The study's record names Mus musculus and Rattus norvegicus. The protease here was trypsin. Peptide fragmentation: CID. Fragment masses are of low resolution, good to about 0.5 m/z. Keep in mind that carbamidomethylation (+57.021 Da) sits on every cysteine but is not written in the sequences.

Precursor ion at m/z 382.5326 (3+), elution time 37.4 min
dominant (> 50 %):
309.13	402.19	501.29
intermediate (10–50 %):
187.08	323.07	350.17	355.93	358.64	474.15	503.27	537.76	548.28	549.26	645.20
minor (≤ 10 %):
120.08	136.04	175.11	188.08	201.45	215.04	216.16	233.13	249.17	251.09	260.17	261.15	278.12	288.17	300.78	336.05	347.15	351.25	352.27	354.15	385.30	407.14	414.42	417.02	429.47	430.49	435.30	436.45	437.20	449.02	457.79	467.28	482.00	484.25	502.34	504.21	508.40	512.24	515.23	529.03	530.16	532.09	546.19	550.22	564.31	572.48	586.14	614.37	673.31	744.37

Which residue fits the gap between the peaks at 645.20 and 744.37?
The gap amounts to 99.17; the matching residue is valine (V) at residue mass 99.07.

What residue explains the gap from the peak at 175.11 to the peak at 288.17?
A residue mass of 113.08, that of leucine or isoleucine (L/I), matches the observed gap of 113.06.

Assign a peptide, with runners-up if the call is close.
ACHYIVNLR (99%)

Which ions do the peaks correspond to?
175.11 = y1, 288.17 = y2, 402.19 = y3, 501.29 = y4, 251.09 = y4^2, 614.37 = y5, 457.79 = y7^2, 537.76 = y8^2, 532.09 = b4, 645.20 = b5, 323.07 = b5^2, 744.37 = b6, 136.04 = Y immonium, 502.34 = y4 M+1

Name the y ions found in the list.
y1, y2, y3, y4, y5, y7 and y8.

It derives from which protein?
Voltage-dependent R-type calcium channel subunit alpha-1E (Cacna1e, Q61290, Mus musculus), residues 1148 to 1156 (not unique: other genes encoding it, 1).